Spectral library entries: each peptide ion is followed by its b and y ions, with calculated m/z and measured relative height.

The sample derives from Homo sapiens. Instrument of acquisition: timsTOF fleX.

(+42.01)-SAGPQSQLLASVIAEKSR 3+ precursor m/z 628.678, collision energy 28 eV
• '480.78' '100' (y9++)
• '811.39' '77' (b8)
• '889.51' '54' (y8)
• '924.48' '47' (b9)
• '960.55' '49' (y9)

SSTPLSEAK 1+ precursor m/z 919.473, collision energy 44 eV
• '218.15' '38' (y2)
• '434.22' '42' (y4)
• '573.29' '76' (b6)
• '644.36' '100' (y6)
• '702.33' '20' (b7)
• '745.41' '43' (y7)
• '773.37' '79' (b8)
• '832.44' '15' (y8)

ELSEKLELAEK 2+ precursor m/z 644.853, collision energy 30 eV
• '460.28' '48' (y4)
• '587.30' '41' (b5)
• '702.40' '100' (y6)
• '830.50' '36' (y7)
• '959.54' '15' (y8)
• '1046.57' '58' (y9)

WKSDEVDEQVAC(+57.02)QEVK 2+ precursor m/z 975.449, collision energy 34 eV
• '246.18' '81' (y2)
• '375.22' '100' (y3)
• '734.35' '65' (y6)
• '833.42' '20' (y7)
• '860.38' '46' (b7)
• '961.48' '80' (y8)
• '1216.55' '9' (b10)
• '1635.72' '20' (y14)

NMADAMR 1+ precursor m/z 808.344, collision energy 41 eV
• '306.16' '49' (y2)
• '317.13' '60' (b3)
• '377.20' '100' (y3)
• '432.15' '90' (b4)
• '503.19' '95' (b5)
• '563.26' '77' (y5)
• '634.23' '13' (b6)

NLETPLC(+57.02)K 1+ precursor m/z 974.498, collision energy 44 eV
• '307.14' '42' (y2)
• '420.23' '37' (y3)
• '458.22' '52' (b4)
• '517.28' '64' (y4)
• '555.28' '61' (b5)
• '618.33' '100' (y5)
• '747.37' '51' (y6)
• '828.39' '40' (b7)

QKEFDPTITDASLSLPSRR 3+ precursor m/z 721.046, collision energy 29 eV
• '193.61' '3' (b3++)
• '257.16' '20' (b2)
• '386.20' '18' (b3)
• '493.79' '27' (y9++)
• '515.30' '20' (y4)
• '533.27' '26' (b4)
• '551.30' '22' (y10++)
• '601.83' '28' (y11++)
• '628.39' '6' (y5)
• '648.30' '26' (b5)
• '658.37' '20' (y12++)
• '708.89' '29' (y13++)
• '757.42' '100' (y14++)
• '814.93' '39' (y15++)
• '828.51' '26' (y7)
• '888.47' '23' (y16++)
• '915.54' '20' (y8)
• '952.99' '49' (y17++)
• '986.57' '20' (y9)
• '994.01' '16' (b18++)
• '1017.04' '20' (y18++)
• '1175.56' '13' (b10)
• '1202.65' '8' (y11)

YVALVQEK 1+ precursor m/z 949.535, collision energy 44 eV
• '334.18' '49' (b3)
• '404.21' '62' (y3)
• '447.26' '51' (b4)
• '503.28' '45' (y4)
• '546.33' '58' (b5)
• '674.39' '100' (b6)
• '687.40' '92' (y6)
• '803.43' '37' (b7)

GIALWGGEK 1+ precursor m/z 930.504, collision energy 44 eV
• '333.18' '94' (y3)
• '390.20' '81' (y4)
• '576.28' '71' (y5)
• '655.36' '53' (b7)
• '689.36' '100' (y6)
• '760.40' '59' (y7)
• '784.40' '43' (b8)

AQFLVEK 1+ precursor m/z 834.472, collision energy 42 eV
• '276.16' '71' (y2)
• '347.17' '92' (b3)
• '375.22' '94' (y3)
• '460.26' '65' (b4)
• '488.31' '93' (y4)
• '559.32' '100' (b5)
• '635.38' '64' (y5)
• '688.37' '74' (b6)
• '763.43' '69' (y6)

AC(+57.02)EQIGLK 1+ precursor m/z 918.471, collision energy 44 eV
• '430.30' '75' (y4)
• '489.18' '79' (b4)
• '558.36' '41' (y5)
• '602.26' '33' (b5)
• '659.28' '36' (b6)
• '687.40' '40' (y6)
• '772.37' '100' (b7)
• '847.43' '36' (y7)

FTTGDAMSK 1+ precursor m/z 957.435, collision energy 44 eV
• '365.19' '78' (y3)
• '436.22' '100' (y4)
• '522.22' '48' (b5)
• '593.26' '50' (b6)
• '608.27' '79' (y6)
• '709.32' '59' (y7)
• '724.30' '25' (b7)
• '810.37' '64' (y8)
• '811.33' '9' (b8)

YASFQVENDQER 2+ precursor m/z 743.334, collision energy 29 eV
• '322.14' '77' (b3)
• '547.25' '48' (y4)
• '597.27' '73' (b5)
• '661.29' '82' (y5)
• '696.34' '41' (b6)
• '790.33' '100' (y6)
• '889.40' '72' (y7)
• '1017.46' '66' (y8)
• '1054.45' '50' (b9)
• '1164.53' '23' (y9)
• '1251.56' '20' (y10)